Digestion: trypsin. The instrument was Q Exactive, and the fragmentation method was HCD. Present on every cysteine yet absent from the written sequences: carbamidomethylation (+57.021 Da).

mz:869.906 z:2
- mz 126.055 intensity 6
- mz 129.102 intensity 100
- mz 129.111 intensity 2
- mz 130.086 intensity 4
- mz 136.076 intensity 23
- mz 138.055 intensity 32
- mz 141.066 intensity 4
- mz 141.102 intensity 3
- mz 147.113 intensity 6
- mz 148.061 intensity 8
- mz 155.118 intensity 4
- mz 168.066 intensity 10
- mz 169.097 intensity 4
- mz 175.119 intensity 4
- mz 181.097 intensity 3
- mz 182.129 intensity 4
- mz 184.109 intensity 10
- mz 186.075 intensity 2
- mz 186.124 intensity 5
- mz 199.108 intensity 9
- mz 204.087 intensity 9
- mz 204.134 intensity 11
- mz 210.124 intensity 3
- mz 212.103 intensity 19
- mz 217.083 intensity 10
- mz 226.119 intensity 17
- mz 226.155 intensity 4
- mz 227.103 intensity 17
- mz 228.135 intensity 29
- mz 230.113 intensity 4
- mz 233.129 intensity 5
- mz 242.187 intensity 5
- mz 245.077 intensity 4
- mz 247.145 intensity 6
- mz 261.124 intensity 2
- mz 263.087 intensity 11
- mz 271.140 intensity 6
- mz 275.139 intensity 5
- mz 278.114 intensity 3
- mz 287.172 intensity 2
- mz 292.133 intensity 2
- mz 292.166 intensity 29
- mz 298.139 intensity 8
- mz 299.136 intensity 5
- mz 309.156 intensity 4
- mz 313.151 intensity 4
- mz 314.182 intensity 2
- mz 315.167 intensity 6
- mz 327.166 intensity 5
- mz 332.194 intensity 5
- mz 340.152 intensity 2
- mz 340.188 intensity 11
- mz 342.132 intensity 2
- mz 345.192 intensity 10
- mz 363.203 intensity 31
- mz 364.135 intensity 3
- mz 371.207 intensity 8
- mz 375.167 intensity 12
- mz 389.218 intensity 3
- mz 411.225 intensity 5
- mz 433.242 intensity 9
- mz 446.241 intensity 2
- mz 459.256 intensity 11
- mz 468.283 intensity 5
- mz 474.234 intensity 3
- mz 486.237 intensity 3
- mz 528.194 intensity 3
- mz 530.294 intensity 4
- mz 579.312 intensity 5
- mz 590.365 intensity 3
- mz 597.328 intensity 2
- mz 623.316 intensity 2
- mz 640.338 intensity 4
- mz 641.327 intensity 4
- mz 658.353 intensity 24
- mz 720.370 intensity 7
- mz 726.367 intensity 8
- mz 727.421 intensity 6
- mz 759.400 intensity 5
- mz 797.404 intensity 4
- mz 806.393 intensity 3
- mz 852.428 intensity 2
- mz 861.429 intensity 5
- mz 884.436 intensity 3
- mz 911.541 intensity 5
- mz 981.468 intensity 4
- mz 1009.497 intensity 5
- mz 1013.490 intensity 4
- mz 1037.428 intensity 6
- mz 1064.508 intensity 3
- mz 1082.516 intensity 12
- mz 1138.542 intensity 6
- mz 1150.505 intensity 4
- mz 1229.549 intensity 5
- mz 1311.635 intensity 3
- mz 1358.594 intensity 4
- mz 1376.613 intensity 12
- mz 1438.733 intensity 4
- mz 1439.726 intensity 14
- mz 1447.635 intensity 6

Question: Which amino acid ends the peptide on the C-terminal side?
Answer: Glutamate (E).

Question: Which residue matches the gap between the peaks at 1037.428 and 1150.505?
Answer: The spacing comes out at 113.077. That corresponds to leucine or isoleucine (L/I), residue mass 113.084.

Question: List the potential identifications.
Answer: YKAPEIKEEGTETDE
Match probability: 0.99

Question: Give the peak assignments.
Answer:
- 148.061: y_1
- 263.087: y_2
- 364.135: y_3
- 1037.428: y_9
- 1150.505: y_10
- 1376.613: y_12
- 1447.635: y_13
- 292.166: b_2
- 363.203: b_3
- 245.077: y_2-H2O
- 1358.594: y_12-H2O
- 275.139: b_2-NH3
- 345.192: b_3-H2O
- 136.076: immonium Y

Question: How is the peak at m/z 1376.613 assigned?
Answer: The ion y_12 accounts for m/z 1376.613: the last 12 residues (PEIKEEGTETDE), charge 1+.

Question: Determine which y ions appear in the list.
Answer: y1, y2, y3, y9, y10, y12 and y13.

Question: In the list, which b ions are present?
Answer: b2 and b3.

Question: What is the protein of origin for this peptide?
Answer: Translation initiation factor IF-2 (infB, Q73NP6), residues 882 to 896.